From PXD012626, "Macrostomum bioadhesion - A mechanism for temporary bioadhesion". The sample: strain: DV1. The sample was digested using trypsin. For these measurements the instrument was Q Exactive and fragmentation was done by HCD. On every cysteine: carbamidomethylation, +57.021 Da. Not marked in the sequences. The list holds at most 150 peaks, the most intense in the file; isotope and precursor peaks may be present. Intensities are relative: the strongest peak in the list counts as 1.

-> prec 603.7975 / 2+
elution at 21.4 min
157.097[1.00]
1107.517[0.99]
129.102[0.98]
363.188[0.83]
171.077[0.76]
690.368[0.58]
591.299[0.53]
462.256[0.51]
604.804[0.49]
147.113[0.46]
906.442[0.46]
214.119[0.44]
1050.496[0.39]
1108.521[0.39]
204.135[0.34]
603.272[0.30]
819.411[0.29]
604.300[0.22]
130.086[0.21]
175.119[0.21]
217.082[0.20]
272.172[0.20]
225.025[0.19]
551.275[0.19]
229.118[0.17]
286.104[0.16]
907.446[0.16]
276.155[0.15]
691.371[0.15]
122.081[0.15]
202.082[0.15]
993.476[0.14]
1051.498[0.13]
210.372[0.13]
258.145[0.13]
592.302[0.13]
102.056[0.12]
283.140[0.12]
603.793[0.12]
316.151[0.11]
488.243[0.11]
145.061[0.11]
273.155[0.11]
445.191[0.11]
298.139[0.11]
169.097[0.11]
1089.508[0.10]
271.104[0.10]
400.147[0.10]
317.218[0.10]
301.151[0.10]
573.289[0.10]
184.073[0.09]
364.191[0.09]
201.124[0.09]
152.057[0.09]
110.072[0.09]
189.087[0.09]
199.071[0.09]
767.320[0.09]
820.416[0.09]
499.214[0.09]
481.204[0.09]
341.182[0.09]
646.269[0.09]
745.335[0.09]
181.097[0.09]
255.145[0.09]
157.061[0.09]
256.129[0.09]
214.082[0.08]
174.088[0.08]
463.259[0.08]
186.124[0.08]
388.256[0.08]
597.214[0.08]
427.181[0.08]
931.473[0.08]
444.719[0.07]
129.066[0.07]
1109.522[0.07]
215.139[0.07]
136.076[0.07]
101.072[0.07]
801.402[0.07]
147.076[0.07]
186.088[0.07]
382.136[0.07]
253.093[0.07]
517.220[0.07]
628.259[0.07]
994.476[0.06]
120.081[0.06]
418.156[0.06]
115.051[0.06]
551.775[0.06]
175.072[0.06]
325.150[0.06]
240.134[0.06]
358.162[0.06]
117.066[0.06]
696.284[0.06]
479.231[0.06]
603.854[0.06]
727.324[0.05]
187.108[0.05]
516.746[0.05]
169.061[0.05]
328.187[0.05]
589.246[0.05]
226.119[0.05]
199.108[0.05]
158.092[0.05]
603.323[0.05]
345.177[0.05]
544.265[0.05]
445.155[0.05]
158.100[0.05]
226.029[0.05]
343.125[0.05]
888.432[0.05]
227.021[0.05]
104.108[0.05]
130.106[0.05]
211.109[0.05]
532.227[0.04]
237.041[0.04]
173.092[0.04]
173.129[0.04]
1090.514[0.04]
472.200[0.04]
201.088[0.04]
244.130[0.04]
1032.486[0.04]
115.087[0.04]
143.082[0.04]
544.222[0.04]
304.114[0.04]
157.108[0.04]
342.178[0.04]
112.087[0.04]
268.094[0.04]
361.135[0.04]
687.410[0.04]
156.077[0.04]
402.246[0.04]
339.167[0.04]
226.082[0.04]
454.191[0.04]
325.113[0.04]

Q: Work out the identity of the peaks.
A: imm. E 102.056, internal GG 115.051, internal GS-CO 117.066, a2 129.102, y1-NH3 130.086, a2 13C 130.106, internal GS 145.061, internal SS-CO 147.076, y1 147.113, internal SS-H2O 157.061, b2 157.097, b2 13C 158.100, internal VS-H2O 169.097, internal SS 175.072, internal GGS-H2O 184.073, a3 186.124, internal VS 187.108, internal SE-CO 189.087, internal SE-H2O 199.071, internal EV-CO 201.124, internal GGS 202.082, internal EV-H2O 211.109, b3 214.119, internal SE 217.082, internal EV 229.118, y2-H2O 258.145, a4 273.155, y2 276.155, b4-H2O 283.140, internal SSE-H2O 286.104, internal SEV-H2O 298.139, b4 301.151, internal SSE 304.114, internal SEV 316.151, internal VEV 328.187, y3-H2O 345.177, internal EVE 358.162, internal GSSE 361.135, y3 363.188, y3 13C 364.191, y8-H2O^2 444.719, internal SEVE 445.191, y4 462.256, y4 13C 463.259, b6-H2O 499.214, y10-H2O^2 516.746, y5-H2O 573.289, y5 591.299, y5 13C 592.302, p^2 603.793, y6 690.368, y6 13C 691.371, b8-H2O 727.324, b8 745.335, y7-H2O 801.402, y7 819.411, y7 13C 820.416, y8-H2O 888.432, y8 906.442, y8 13C 907.446, y9 993.476, y9 13C 994.476, y10-H2O 1032.486, y10 1050.496, y10 13C 1051.498, y11-H2O 1089.508, y11-H2O 13C 1090.514, y11 1107.517, y11 13C 1108.521, y11 13C2 1109.522

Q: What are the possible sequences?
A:
#1 VGGSSEVEVSEK | 99%

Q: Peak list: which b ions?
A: b2, b3, b4 and b8.

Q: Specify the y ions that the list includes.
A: y1, y2, y3, y4, y5, y6, y7, y8, y9, y10 and y11.